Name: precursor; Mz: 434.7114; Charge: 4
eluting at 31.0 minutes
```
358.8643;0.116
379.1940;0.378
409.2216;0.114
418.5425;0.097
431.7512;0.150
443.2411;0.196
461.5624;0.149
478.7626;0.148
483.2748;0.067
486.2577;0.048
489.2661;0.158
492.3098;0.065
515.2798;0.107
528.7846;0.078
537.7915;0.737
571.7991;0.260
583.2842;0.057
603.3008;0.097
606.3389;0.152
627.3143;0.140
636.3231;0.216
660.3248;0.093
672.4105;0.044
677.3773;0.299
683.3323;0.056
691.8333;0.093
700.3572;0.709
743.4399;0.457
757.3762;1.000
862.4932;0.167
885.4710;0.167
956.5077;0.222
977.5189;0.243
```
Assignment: TSFEEWAKPGH(+57.02)FSR, probability 90%
Modified residues: carbamidomethylation on H11
Molecular formula: C79H110N22O23
Precursor error: +2.9 ppm
Share of listed intensity explained: 45%
Bonds covered: 8 of 13
Source protein: Photosystem I P700 chlorophyll a apoprotein A1 (psaA, P56766)
Protein positions: 21-34
Protein's organism: Arabidopsis thaliana
Order not fixed by the main ion series: T1-E4, F12-R14
Peak annotations:
y6^2: 379.1940
y3: 409.2216
y7^2: 443.2411
y8^2: 478.7626
WAKP internal: 483.2748
y9^2: 571.7991
y4: 603.3008
y10-H2O^2: 627.3143
y10^2: 636.3231
y5: 660.3248
y11-H2O^2: 691.8333
y6: 757.3762
y7: 885.4710
y8: 956.5077

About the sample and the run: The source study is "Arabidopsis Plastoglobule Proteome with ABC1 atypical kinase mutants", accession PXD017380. Source species: Arabidopsis thaliana. Thylakoids pelleted from leaf homogenate; plastoglobules released by sonication and floated on sucrose, lyophilized; SDS-PAGE, lanes cut into 7 or 9 slices, in-gel trypsin digestion; label-free nano-LC-MS/MS on Q Exactive. Sample details: strain: Col-0; time: 2.5 weeks growth; medium: soil, 16 hour photoperiod. The proteins were cleaved with trypsin. MS/MS acquired on Q Exactive.